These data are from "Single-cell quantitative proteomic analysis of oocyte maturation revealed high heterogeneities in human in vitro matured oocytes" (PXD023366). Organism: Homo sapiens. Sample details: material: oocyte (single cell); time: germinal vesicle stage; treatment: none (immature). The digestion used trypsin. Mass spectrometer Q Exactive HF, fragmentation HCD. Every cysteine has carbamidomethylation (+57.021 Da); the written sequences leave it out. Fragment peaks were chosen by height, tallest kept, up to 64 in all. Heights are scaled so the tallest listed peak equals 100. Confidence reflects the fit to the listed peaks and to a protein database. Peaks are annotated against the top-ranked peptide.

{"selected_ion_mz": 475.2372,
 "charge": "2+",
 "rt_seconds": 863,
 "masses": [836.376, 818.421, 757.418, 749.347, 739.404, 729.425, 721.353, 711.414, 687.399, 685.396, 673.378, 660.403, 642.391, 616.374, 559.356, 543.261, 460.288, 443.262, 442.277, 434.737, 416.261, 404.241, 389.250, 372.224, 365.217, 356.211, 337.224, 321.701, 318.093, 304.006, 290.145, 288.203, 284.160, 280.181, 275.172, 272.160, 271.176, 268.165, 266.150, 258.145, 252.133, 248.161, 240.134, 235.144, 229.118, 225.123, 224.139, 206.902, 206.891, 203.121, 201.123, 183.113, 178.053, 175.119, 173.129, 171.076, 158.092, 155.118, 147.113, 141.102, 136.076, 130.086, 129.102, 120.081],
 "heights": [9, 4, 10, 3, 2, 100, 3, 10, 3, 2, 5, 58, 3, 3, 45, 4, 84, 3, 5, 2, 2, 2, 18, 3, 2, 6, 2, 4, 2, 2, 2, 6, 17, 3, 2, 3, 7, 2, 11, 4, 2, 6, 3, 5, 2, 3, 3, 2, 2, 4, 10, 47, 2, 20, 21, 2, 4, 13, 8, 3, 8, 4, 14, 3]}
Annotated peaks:
y1	147.113
y2	275.172
y6	749.347
y7	836.376
b2	201.123
y1-H2O	129.102
y1-NH3	130.086
y2-NH3	258.145
b2-H2O	183.113
a2	173.129
Possible identities:
* ISDDLMQK, confident
Mods: none
Error: +1.3 ppm
Explained intensity: 19%
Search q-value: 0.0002
From protein: 26S proteasome non-ATPase regulatory subunit 3 (PSMD3, O43242)
Location: 187-194
Species: Homo sapiens
Observed mass: 948.460 Da